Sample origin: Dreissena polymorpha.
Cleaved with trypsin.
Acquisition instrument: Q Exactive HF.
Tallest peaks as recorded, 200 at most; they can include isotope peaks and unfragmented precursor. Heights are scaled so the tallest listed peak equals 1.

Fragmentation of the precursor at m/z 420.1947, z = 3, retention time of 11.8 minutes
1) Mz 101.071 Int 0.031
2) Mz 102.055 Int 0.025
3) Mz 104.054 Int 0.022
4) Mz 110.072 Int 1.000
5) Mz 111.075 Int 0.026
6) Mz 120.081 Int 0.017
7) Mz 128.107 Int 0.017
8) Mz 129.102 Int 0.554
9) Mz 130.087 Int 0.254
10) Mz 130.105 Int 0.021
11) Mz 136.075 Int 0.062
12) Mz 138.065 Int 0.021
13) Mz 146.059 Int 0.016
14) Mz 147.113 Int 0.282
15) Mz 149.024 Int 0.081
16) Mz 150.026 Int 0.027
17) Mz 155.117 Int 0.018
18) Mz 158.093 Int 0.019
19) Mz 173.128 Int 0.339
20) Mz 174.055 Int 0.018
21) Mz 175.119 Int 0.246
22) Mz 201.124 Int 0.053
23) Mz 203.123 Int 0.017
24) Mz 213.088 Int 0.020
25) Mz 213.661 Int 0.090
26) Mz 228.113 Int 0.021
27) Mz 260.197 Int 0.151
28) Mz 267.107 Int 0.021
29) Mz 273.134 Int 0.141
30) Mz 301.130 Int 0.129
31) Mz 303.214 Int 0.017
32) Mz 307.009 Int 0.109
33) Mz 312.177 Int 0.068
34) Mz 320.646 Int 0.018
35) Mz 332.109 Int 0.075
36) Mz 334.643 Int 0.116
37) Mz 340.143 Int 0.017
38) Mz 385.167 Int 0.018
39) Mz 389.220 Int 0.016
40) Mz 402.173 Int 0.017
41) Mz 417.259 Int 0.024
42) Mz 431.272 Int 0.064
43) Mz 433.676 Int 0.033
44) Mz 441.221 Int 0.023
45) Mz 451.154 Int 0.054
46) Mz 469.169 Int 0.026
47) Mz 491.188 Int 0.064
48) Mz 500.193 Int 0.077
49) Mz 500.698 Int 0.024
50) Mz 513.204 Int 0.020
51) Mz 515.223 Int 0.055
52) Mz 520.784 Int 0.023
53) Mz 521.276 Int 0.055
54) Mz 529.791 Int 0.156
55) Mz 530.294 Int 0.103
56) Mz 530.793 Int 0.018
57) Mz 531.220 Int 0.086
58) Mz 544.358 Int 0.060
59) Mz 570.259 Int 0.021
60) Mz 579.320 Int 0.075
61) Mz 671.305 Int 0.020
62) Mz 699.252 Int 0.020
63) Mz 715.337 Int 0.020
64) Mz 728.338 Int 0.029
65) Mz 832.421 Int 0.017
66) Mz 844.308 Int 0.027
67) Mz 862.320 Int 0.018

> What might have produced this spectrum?
HYTEHTDDIK
Est. probability: 99%
Lower-ranked matches: -

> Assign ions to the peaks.
mz,ion
102.055,imm E
110.072,imm H
111.075,imm H M+1
129.102,y1-H2O
130.087,y1-NH3
130.105,y1-H2O M+1
136.075,imm Y
147.113,y1
260.197,y2
267.107,int(EH)
273.134,a2
301.130,b2
332.109,int(TDD)
334.643,b5 2+
385.167,b6 2+
402.173,b3
433.676,b7-H2O 2+
469.169,int(HTDD)
491.188,b8-H2O 2+
500.193,b8 2+
500.698,b8 2+ M+1
513.204,b4-H2O
531.220,b4

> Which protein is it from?
Echinoderm microtubule-associated protein-like 2 (DPMN_101980, A0A9D4LKE9), residues 274 to 283.

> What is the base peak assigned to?
The signal at m/z 110.072 is annotated imm H: the immonium ion of histidine.

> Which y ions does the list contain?
y1 and y2.